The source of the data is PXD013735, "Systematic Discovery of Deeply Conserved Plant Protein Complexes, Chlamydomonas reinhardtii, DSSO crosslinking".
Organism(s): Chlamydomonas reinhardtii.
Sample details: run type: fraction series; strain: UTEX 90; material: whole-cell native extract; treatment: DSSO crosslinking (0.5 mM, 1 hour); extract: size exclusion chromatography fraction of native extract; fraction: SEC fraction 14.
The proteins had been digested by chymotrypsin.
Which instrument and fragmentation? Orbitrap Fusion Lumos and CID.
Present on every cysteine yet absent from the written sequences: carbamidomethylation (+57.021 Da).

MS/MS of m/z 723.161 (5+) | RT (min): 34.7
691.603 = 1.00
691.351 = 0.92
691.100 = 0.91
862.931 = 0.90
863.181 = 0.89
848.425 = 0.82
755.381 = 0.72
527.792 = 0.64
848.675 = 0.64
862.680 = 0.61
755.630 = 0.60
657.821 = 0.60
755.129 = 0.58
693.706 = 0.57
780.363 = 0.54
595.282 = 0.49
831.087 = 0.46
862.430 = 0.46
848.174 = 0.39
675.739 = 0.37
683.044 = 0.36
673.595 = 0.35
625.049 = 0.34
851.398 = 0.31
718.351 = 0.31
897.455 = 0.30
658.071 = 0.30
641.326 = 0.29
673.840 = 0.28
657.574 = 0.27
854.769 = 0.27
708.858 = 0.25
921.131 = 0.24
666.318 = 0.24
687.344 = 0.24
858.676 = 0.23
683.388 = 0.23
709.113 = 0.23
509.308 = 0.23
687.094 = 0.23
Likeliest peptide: QAQRAAQQDVGGVDRRASTVPGNGAAQAANAESRGF
Match confidence: low
Neutral mass: 3610.769 Da
Matched peaks: {"y5+": 595.282, "y6+ +A": 666.318, "y7+ +N": 780.363, "y8+ +A": 851.398, "b25+++": 831.087, "b26+++ +A": 854.769, "b27+++ +Q": 897.455, "b28+++ +A": 921.131}